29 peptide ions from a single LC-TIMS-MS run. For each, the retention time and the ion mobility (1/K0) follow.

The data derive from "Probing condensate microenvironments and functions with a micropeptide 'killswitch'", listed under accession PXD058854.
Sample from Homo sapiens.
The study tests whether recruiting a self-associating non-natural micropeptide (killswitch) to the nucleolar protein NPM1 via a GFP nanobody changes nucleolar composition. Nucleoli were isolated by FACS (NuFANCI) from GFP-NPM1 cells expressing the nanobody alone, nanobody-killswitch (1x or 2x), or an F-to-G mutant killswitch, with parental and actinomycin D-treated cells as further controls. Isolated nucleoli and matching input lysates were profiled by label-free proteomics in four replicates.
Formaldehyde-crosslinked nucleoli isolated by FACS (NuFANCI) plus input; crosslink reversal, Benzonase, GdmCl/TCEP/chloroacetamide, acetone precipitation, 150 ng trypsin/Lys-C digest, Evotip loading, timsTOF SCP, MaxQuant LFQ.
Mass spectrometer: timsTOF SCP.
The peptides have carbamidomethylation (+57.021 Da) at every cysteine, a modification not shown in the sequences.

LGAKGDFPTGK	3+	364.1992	16.7	0.696
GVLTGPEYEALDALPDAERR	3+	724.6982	42.8	0.989
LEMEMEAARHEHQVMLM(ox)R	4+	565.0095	26.9	0.871
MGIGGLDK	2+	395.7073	23.4	0.723
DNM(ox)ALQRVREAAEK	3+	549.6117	21.3	0.803
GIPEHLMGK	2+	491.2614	22.3	0.837
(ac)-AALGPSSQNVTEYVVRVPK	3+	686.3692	43.6	0.915
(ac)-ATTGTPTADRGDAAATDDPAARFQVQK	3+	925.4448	28.6	1.067
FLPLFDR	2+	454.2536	44.0	0.798
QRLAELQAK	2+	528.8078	15.2	0.879
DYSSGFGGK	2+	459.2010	16.3	0.787
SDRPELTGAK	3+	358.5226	12.5	0.722
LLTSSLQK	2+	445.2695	20.9	0.798
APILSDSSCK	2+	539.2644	17.3	0.864
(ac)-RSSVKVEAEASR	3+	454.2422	14.6	0.765
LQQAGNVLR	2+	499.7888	18.5	0.834
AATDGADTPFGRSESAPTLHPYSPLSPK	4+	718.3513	36.4	0.993
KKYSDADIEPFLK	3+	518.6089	29.7	0.842
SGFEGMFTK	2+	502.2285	33.6	0.826
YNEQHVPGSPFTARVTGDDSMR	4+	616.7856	28.9	0.915
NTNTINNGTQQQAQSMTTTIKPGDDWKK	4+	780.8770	27.0	0.985
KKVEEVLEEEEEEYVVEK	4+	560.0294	34.4	0.847
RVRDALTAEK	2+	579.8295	11.5	0.903
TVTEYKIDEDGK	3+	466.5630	17.3	0.763
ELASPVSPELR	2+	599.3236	30.4	0.898
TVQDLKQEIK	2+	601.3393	18.8	0.938
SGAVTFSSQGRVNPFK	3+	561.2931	30.0	0.804
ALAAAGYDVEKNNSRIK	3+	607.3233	19.5	0.900
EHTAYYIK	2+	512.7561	15.6	0.867